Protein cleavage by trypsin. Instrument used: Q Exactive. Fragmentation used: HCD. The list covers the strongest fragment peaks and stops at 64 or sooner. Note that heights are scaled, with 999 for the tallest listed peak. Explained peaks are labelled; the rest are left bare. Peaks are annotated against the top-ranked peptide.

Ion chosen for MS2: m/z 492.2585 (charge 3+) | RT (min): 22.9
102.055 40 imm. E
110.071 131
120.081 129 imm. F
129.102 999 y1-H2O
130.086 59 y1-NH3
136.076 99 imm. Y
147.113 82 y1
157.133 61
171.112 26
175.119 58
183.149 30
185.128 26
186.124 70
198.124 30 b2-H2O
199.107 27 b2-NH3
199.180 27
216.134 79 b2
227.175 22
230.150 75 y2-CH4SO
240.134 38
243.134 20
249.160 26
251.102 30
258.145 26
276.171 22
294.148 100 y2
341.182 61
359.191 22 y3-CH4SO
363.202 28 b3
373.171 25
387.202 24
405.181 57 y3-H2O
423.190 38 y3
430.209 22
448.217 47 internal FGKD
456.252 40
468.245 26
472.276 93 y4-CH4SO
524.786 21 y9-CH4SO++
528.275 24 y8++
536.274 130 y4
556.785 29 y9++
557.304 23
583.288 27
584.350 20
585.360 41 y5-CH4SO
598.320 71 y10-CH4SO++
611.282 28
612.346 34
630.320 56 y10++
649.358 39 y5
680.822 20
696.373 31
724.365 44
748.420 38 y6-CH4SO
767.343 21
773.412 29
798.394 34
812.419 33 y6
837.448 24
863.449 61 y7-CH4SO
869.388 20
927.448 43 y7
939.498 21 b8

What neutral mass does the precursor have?
1473.754 Da, calculated as (m/z − 1.00728) × 3.

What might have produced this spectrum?
SKFGKDYLLEM[Oxidation]K [99%]

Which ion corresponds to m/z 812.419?
Ion y6 is the peak at m/z 812.419: the last 6 residues (YLLEMK), charge 1+.

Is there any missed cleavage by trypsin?
Missed cleavages: 2; C-terminal to K2 and K5.

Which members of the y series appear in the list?
y1, y2, y3, y4, y5, y6, y7, y8, y9 and y10.

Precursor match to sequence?
A theoretical m/z of 492.2585 puts the error at -0.1 ppm.